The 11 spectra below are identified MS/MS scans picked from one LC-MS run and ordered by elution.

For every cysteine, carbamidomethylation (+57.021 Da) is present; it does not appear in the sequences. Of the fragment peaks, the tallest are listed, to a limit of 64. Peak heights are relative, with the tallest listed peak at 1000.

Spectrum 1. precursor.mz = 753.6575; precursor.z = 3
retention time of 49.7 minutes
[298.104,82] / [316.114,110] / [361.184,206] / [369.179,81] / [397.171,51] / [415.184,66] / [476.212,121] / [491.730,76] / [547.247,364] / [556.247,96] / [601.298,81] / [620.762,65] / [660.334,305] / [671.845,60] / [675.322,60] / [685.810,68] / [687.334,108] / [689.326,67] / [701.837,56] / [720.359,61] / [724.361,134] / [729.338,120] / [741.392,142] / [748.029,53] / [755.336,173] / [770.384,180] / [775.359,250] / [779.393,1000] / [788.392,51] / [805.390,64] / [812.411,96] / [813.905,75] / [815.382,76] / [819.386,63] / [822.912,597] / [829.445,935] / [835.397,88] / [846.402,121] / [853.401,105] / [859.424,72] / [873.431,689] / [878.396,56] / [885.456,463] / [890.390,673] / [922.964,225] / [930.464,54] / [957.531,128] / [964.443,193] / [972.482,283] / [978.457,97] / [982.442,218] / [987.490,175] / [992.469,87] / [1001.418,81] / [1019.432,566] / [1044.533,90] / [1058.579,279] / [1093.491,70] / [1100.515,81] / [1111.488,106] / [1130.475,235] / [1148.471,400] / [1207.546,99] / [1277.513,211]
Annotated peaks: 361.18 y3; 476.21 y4; 491.73 b8^2; 547.25 y5; 556.25 b9^2; 620.76 b10^2; 660.33 y6; 724.36 b6; 775.36 y7; 835.40 b7-H2O; 853.40 b7; 890.39 y8; 964.44 b8-H2O; 982.44 b8; 1001.42 y9-H2O; 1019.43 y9; 1093.49 b9-H2O; 1111.49 b9; 1130.48 y10-H2O; 1148.47 y10; 1277.51 y11
Call: HLKTEDEEEEEDDLADGER (confidence 99%)
Likely also present: EGEVVTSPSDEATKPVEQQTK (3+, m/z 753.71): 316.11 b3; 415.18 b4; 829.45 y7; 957.53 y8; 1058.58 y9

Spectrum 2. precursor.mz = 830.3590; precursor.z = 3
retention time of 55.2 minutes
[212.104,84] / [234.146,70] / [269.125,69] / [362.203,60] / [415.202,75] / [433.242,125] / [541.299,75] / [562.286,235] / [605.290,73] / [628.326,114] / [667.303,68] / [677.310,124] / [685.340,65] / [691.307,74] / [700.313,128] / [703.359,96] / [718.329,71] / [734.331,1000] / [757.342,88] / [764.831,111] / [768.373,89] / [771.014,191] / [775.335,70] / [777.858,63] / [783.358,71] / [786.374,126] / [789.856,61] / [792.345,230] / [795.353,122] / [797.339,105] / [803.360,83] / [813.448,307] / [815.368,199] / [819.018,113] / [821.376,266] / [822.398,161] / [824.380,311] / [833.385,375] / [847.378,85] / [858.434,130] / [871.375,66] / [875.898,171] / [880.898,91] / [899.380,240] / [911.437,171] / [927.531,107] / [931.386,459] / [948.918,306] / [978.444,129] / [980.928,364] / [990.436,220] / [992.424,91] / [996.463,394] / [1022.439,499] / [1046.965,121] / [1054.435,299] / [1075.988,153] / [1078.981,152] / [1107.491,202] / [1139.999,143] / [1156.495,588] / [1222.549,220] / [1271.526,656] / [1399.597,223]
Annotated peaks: 212.10 b2; 234.15 y2; 269.13 b3; 362.20 y3; 415.20 int. PGIM[+15.9949]; 433.24 y4; 562.29 y5; 667.30 b12^2; 677.31 y6; 685.34 b7; 691.31 y12-H2O^2; 700.31 y12^2; 734.33 y7; 764.83 y13^2; 768.37 b8-CH4SO; 792.35 y21^3; 899.38 y16-CH4SO^2; 931.39 y16^2; 948.92 y17-CH4SO^2; 978.44 y9-H2O; 980.93 y17^2; 996.46 y9; 1022.44 y18-CH4SO^2; 1054.44 y18^2; 1156.50 y10; 1271.53 y11
Call: NPGIM[+15.9949]VGM[+15.9949]EEKDCYVGDEAQSK (confidence 99%)

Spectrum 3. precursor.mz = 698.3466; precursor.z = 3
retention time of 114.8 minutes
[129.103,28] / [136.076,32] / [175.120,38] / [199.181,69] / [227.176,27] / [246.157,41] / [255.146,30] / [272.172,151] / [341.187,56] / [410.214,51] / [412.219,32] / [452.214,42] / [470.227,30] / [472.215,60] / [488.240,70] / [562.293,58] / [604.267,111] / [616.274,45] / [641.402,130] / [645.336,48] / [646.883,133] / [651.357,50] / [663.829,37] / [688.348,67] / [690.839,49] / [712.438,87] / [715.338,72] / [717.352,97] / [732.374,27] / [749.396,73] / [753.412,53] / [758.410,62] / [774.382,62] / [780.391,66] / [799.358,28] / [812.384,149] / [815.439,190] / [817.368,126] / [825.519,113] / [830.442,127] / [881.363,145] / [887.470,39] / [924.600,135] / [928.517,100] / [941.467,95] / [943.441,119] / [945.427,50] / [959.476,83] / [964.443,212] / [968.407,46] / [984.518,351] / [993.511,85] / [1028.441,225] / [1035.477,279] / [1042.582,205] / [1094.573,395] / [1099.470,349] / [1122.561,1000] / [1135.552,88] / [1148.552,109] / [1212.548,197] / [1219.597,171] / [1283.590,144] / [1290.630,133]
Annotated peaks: 129.10 y1-H2O; 199.18 a2; 227.18 b2; 562.29 y5; 780.39 y16-CH4SO^2; 812.38 y16^2; 817.37 y8-CH4SO; 881.36 y8; 1028.44 y9; 1035.48 y10-CH4SO; 1099.47 y10; 1148.55 y11-CH4SO; 1212.55 y11; 1219.60 y12-CH4SO; 1283.59 y12; 1290.63 y13-CH4SO
Call: IINEPTAAALAFGM[+15.9949]DKDDGK (confidence 90%)

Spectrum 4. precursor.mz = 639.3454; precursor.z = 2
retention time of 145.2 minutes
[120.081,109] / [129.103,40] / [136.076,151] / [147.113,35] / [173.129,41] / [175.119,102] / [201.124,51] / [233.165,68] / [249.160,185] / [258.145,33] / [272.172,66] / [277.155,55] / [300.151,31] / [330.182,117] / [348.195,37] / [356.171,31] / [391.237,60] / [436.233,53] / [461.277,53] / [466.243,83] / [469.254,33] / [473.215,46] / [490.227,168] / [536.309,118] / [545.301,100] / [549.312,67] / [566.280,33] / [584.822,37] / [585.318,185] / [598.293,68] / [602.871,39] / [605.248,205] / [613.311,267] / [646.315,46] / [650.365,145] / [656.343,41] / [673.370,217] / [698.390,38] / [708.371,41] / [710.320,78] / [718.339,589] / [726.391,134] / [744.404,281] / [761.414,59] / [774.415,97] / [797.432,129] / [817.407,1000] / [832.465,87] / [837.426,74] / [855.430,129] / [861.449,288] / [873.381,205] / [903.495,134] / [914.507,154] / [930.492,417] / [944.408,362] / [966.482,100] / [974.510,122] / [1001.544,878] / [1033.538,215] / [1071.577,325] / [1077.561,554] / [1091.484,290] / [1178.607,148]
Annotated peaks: 120.08 immonium F; 173.13 a2; 175.12 y1; 201.12 b2; 330.18 b3-H2O; 348.20 b3; 461.28 b4; 490.23 y4; 605.25 y5; 718.34 y6; 817.41 y7; 930.49 y8; 1077.56 y9; 1178.61 y10
Call: VTFIVLDEADR (confidence 99%)

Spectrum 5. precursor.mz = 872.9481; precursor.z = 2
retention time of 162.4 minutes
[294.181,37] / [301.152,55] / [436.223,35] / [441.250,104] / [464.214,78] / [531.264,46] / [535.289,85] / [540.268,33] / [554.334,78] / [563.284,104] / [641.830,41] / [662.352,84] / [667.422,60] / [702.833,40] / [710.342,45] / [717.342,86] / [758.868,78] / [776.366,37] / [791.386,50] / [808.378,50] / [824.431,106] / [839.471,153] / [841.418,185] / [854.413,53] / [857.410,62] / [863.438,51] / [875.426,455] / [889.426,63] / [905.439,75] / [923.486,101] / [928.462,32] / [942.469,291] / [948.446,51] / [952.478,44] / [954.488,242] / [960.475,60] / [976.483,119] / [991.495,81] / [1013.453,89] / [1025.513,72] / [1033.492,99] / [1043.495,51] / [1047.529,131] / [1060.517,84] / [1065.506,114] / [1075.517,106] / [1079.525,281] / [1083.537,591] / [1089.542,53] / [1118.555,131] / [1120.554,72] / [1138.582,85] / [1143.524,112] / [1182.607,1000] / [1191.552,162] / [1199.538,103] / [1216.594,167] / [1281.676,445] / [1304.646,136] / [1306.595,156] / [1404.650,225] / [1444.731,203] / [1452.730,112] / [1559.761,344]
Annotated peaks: 294.18 y2; 301.15 b3; 436.22 a4; 441.25 y3; 464.21 b4; 535.29 a5; 554.33 y4; 563.28 b5; 662.35 b6; 667.42 y5; 717.34 b13-H2O^2; 791.39 b7; 839.47 y7; 954.49 y8; 1083.54 y9; 1182.61 y10; 1191.55 b11; 1281.68 y11; 1304.65 b12; 1444.73 y12; 1559.76 y13
Call: GKDYVVEDGDIIFFK (confidence 99%)

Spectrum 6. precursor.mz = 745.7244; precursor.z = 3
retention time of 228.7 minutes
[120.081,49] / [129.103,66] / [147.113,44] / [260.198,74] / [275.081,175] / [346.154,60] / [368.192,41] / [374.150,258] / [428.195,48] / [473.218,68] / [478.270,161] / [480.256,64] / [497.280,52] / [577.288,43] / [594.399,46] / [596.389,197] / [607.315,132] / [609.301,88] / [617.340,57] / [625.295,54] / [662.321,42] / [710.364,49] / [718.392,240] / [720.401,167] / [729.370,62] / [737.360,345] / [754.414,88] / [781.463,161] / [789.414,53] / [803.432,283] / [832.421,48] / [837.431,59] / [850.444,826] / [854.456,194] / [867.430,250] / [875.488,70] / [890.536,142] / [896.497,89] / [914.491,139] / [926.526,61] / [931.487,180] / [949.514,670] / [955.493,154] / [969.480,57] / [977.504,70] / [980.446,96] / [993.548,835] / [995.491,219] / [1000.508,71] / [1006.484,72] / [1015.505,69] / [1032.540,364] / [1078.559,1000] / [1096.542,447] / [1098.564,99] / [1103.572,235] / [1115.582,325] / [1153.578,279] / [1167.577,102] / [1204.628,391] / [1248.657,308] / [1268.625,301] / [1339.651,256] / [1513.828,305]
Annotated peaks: 129.10 y1-H2O; 147.11 y1; 260.20 y2; 275.08 b2; 346.15 a3; 374.15 b3; 473.22 b4; 478.27 y4; 607.32 y5; 720.40 y6; 789.41 y14^2; 803.43 y7-CH4SO; 837.43 b8-NH3; 854.46 b8; 867.43 y7; 931.49 y8-CH4SO; 995.49 y8; 1032.54 y9-CH4SO; 1096.54 y9; 1103.57 y10-CH4SO; 1167.58 y10; 1204.63 y11-CH4SO; 1268.63 y11; 1513.83 y14-CH4SO
Call: CNVVGKPVITATQM[+15.9949]LESMIK (confidence 99%)

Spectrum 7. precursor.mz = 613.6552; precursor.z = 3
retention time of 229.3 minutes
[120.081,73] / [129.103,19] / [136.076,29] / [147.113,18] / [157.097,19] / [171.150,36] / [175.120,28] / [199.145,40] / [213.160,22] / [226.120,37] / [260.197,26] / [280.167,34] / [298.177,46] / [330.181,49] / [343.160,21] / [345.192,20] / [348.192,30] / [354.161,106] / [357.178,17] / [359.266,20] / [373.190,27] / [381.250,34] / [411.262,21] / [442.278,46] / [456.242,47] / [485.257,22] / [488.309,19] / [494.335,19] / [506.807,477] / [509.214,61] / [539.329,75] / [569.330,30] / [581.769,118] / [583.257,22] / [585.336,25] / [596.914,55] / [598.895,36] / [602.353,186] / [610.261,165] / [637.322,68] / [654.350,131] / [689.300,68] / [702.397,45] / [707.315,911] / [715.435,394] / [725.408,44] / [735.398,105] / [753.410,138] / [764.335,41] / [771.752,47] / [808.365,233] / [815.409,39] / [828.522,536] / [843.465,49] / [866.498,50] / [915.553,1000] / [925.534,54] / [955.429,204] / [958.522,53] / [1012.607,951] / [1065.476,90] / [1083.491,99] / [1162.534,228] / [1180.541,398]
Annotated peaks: 120.08 immonium F; 171.15 a2; 175.12 y1; 199.15 b2; 226.12 int. PGA; 280.17 int. SLP-H2O; 298.18 int. SLP; 330.18 int. IFS-H2O; 348.19 int. IFS; 354.16 y6^2; 373.19 int. PGAF; 509.21 y4; 581.77 y11-H2O^2; 610.26 y5; 689.30 y6-H2O; 707.32 y6; 808.37 y7; 955.43 y8; 1065.48 y10-H2O; 1083.49 y10; 1162.53 y11-H2O; 1180.54 y11
Call: VVIFSLPGAFTPTCSSR (confidence 99%)
Likely also present: VLPSIINEVLK (2+, m/z 612.88): 147.11 y1; 213.16 b2; 260.20 y2; 359.27 y3; 488.31 y4; 602.35 y5; 715.44 y6; 828.52 y7; 866.50 b8; 915.55 y8; 1012.61 y9

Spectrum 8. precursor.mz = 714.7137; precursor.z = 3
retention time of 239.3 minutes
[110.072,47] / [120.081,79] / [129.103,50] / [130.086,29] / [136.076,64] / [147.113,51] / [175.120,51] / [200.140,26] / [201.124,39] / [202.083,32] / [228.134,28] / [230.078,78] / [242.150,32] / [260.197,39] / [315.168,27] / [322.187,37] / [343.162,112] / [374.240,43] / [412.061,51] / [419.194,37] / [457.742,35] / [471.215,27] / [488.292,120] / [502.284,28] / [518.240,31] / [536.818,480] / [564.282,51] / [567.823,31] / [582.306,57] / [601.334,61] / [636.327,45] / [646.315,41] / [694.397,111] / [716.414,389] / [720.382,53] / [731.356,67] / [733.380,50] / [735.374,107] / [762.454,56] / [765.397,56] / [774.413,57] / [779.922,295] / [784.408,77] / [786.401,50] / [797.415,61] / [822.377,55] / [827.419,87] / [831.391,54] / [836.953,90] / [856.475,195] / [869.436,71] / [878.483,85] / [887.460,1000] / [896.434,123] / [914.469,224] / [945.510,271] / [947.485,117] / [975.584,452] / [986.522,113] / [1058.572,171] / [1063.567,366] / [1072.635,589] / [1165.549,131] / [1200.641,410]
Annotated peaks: 110.07 immonium H; 120.08 immonium F; 129.10 y1-H2O; 130.09 y1-NH3; 147.11 y1; 202.08 a2; 230.08 b2; 260.20 y2; 315.17 a3; 343.16 b3; 374.24 y3; 471.22 b4; 720.38 y13-H2O^2; 762.45 y6; 779.92 y14^2; 1063.57 y9; 1200.64 y10
Call: NDLQITGSLHSVDQFLNIK (confidence 99%)

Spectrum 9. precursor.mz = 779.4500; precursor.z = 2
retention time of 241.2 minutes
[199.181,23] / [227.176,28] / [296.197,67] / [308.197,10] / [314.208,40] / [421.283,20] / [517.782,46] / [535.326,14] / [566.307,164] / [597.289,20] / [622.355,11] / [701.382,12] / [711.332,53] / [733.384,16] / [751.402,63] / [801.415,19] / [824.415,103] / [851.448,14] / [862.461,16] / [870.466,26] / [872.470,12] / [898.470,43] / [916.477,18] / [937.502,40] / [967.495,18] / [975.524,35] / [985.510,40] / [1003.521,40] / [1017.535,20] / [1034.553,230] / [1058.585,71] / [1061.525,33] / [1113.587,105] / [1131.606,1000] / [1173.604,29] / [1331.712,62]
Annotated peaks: 199.18 a2; 227.18 b2; 296.20 b3-H2O; 308.20 int. LPP; 314.21 b3; 421.28 int. LPPI; 517.78 y9^2; 535.33 int. PPIIN; 566.31 y10^2; 597.29 y5; 622.36 int. PPIINS; 711.33 y6; 824.42 y7; 937.50 y8; 1017.54 y9-NH3; 1034.55 y9; 1113.59 y10-H2O; 1131.61 y10; 1331.71 y12
Call: ILSLPPIINSEFSK (confidence 99%)

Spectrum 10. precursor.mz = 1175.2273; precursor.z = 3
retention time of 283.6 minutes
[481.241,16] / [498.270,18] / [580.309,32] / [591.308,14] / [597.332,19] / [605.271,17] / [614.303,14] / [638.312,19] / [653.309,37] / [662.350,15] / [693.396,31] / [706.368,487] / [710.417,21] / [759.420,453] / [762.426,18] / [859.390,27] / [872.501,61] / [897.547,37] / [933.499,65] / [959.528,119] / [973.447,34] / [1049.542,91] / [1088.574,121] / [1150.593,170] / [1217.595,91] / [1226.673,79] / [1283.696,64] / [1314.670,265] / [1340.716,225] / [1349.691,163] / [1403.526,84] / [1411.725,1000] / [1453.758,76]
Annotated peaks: 481.24 b5-NH3; 498.27 b5; 580.31 b6-NH3; 597.33 b6; 605.27 int. PFMTQ; 653.31 int. PPEESI; 693.40 b7-NH3; 706.37 y12^2; 710.42 b7; 759.42 y6; 872.50 y7; 959.53 y8; 1088.57 y9; 1217.60 y10; 1314.67 b12; 1411.73 y12
Call: GNVQVVLPFMTQCYSDSADPPEESIPLCTLR (confidence 90%)

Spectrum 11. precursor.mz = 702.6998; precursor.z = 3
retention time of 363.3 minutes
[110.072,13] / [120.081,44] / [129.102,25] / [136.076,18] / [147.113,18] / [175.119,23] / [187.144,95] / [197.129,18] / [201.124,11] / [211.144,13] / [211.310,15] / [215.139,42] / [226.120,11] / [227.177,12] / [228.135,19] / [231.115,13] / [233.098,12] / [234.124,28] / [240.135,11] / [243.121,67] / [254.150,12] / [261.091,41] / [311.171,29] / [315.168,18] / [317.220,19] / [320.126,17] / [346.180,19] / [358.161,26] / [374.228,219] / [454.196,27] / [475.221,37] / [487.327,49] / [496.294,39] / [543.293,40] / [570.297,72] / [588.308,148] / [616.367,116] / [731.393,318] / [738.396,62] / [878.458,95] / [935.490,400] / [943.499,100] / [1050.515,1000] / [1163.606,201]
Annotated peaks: 120.08 immonium F; 129.10 y1-H2O; 147.11 y1; 187.14 a2; 197.13 b2-H2O; 215.14 b2; 227.18 int. LL; 228.14 int. LN; 233.10 int. ME-CO; 261.09 int. ME; 317.22 y3; 320.13 int. DGF; 346.18 b3; 358.16 int. DEL; 475.22 b4; 487.33 y5; 570.30 b5-H2O; 588.31 b5; 616.37 y6; 731.39 y7; 878.46 y8; 935.49 y9; 943.50 b8; 1050.52 y10; 1163.61 y11
Call: TLMELLNQLDGFDELGAVK (confidence 99%)

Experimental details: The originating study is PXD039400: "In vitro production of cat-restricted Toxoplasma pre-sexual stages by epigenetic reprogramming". The study's record names Homo sapiens and Toxoplasma gondii RH. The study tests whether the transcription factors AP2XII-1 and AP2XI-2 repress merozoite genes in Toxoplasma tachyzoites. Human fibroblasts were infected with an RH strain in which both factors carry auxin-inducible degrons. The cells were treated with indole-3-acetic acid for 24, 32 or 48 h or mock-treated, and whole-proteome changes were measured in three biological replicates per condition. Recorded for this sample: strain: RH AP2XII-1 mAID / AP2XI-2 mAID; material: infected human foreskin fibroblast cells; genotype: AP2XII-1 and AP2XI-2 conditional double knockdown (auxin-inducible degron); treatment: indole-3-acetic acid (AP2 depletion); time: 48 h; medium: DMEM with 10% fetal bovine serum. Digestion of the proteins employed trypsin. For these measurements the instrument was Q Exactive HF.